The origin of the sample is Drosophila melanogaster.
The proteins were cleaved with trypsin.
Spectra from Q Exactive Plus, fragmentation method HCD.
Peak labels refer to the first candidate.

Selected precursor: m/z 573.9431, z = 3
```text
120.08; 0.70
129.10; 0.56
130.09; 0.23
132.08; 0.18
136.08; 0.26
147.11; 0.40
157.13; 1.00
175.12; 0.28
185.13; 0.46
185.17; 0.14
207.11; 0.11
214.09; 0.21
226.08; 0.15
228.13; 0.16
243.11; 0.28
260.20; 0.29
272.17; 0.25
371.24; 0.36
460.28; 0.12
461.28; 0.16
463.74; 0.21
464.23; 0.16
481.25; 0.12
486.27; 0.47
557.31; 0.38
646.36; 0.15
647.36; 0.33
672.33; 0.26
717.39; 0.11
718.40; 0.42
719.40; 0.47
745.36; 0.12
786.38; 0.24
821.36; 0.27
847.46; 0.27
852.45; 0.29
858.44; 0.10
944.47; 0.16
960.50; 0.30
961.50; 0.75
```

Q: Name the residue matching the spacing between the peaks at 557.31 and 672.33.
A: Observed 115.02, residue mass 115.03, matched to aspartate (D).

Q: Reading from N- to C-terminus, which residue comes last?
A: Arginine [R].

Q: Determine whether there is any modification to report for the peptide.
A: No modification to report.

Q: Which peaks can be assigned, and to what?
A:
ion	m/z
y1	175.12
y2	272.17
y3	371.24
y4	486.27
y5	557.31
y6	672.33
y7	786.38
b7	821.36
a2	207.11
Imm-F	120.08

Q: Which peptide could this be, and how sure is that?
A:
#1 FSTHSFNLNDADVPR, probability 99%

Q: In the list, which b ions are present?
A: b7.

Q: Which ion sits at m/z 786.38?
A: m/z 786.38 corresponds to y7, i.e. the last 7 residues (NDADVPR), charge 1+.

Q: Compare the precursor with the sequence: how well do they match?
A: Computed m/z 573.9410, giving +3.6 ppm error.

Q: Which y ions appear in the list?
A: y1, y2, y3, y4, y5, y6 and y7.